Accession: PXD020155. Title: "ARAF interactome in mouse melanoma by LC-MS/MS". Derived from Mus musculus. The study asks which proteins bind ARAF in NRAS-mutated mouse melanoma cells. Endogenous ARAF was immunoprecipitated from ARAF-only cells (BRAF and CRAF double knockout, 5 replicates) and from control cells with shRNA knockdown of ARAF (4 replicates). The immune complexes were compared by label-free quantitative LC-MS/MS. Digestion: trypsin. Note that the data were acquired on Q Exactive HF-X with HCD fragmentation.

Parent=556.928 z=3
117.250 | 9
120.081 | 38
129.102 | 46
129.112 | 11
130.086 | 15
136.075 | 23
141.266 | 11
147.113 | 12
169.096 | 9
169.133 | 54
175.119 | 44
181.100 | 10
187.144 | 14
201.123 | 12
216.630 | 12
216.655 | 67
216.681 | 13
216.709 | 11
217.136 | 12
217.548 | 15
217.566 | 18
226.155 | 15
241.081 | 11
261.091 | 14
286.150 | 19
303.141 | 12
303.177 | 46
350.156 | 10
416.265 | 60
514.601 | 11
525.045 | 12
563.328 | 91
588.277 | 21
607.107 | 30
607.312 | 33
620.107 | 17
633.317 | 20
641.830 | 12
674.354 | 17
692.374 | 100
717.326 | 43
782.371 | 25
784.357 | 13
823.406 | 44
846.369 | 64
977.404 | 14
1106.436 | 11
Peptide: KPM[+15.9949]SQEEMEFIQR
Reliability: 0.99
Mods: oxidation on M3 | Chemical formula: C70H113N19O24S2 | Intensity explained: 56% | Backbone bonds with an ion: 9 of 12 | Stretches of unproven order: K1-P2, M3-Q5
Fragment ions: y1 at 175.12, y2 at 303.18, y3 at 416.27, y4 at 563.33, y5 at 692.37, y6 at 823.41, b2 at 226.16, b5 at 588.28, b6 at 717.33, b7 at 846.37, b8 at 977.40, b9 at 1106.44, y2-17 at 286.15, y5-18 at 674.35, b6-18^2 at 350.16, b7-64 at 782.37, int. EM at 261.09, imm F at 120.08, imm R at 129.11